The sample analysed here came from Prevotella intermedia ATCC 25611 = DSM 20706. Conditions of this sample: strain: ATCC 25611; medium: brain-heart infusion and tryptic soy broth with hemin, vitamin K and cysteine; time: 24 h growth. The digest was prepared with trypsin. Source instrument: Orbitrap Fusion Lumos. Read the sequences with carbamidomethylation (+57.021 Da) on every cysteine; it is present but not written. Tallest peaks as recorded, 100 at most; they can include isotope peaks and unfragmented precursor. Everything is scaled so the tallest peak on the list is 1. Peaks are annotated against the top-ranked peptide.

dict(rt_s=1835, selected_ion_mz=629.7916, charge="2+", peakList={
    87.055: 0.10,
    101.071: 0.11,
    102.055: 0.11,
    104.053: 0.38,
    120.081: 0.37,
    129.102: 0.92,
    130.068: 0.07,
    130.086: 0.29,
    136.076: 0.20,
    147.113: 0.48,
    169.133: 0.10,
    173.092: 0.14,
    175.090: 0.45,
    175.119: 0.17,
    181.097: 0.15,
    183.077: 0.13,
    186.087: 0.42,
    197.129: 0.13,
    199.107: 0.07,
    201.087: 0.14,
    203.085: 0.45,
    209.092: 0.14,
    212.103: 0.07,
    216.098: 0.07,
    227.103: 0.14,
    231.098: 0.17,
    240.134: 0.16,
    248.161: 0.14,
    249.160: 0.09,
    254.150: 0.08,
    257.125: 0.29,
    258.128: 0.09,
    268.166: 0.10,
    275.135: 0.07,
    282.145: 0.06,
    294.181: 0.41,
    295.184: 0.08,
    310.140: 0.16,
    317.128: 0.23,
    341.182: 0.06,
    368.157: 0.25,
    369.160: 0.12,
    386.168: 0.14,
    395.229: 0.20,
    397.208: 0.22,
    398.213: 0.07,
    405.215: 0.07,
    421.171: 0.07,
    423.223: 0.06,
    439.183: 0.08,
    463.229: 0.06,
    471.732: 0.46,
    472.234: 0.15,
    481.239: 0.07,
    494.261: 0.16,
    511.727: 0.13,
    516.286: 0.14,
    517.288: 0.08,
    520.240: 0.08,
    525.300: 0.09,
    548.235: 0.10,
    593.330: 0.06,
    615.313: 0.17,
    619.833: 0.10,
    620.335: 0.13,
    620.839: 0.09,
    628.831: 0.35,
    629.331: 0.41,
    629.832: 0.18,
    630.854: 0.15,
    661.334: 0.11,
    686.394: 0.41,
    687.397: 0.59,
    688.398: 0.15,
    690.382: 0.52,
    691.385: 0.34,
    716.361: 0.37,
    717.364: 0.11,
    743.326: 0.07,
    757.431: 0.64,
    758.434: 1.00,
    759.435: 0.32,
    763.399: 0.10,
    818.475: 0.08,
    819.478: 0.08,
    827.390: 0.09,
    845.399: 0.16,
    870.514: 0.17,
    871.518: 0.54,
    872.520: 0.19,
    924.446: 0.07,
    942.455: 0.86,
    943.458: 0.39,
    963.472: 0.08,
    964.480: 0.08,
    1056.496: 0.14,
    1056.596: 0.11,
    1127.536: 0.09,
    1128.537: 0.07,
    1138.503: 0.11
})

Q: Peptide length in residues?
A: The peptide has 11 residues.

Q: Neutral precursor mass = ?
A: Multiplying (m/z − 1.00728) by 2 gives a neutral mass of 1257.569 Da.

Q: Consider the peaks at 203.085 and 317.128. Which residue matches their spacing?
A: The peaks are 114.043 apart, matching asparagine (N) with residue mass 114.043.

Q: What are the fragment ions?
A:
m/z 129.102: y(1)-H2O
m/z 942.455: y(8)
m/z 147.113: y(1)
m/z 471.732: y(8)^2
m/z 203.085: b(2)
m/z 175.090: a(2)
m/z 943.458: y(8)+i
m/z 104.053: imm M
m/z 120.081: imm F
m/z 716.361: y(6)
m/z 130.086: y(1)-NH3
m/z 317.128: b(3)
m/z 395.229: y(3)
m/z 136.076: imm Y
m/z 615.313: y(5)
m/z 845.399: y(7)
m/z 472.234: y(8)^2+i
m/z 248.161: y(2)
m/z 1056.496: y(9)
m/z 717.364: y(6)+i
m/z 102.055: imm E
m/z 87.055: imm N
m/z 548.235: int PETGY
m/z 1127.536: y(10)
m/z 827.390: y(7)-H2O
m/z 520.240: y(9)-NH3^2
m/z 924.446: y(8)-H2O
m/z 1128.537: y(10)+i

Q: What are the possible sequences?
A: MANPETGYFTK
Probability: 0.99
Probably co-isolated: EAGQIAGLNVQR (2+, m/z 628.34): y(1) 175.119, b(2) 201.087, b(4) 386.168, y(4) 516.286, y(6) 686.394, y(7) 757.431, y(8) 870.514